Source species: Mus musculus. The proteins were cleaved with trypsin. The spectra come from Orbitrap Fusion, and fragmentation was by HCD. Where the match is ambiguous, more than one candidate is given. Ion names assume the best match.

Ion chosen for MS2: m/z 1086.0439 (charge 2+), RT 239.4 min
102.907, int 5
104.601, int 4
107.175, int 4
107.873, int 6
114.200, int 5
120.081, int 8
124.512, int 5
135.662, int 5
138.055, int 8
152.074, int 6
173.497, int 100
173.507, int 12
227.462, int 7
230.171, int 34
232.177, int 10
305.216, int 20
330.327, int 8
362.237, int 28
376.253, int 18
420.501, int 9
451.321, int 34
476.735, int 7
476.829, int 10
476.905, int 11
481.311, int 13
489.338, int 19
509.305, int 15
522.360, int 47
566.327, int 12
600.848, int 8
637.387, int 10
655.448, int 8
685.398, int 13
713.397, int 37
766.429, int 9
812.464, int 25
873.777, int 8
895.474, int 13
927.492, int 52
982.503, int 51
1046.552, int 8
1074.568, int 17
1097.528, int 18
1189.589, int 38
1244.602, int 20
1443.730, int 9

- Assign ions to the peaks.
  451.321 [y1], 522.360 [y2], 637.387 [y3], 766.429 [y4], 895.474 [y5], 982.503 [y6], 1097.528 [y7], 1244.602 [y8], 362.237 [b1], 509.305 [b2], 566.327 [b3], 713.397 [b4], 812.464 [b5], 927.492 [b6], 1074.568 [b7], 1189.589 [b8], 481.311 [a2], 685.398 [a4], 120.081 [F immonium], 305.216 [cleaved tag]

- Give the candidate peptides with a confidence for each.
  (tmtpro)-GFGFVDFN(deam)SEEDAK(tmtpro) (firm)

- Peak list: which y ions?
  y1, y2, y3, y4, y5, y6, y7 and y8.

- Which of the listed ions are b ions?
  b1, b2, b3, b4, b5, b6, b7 and b8.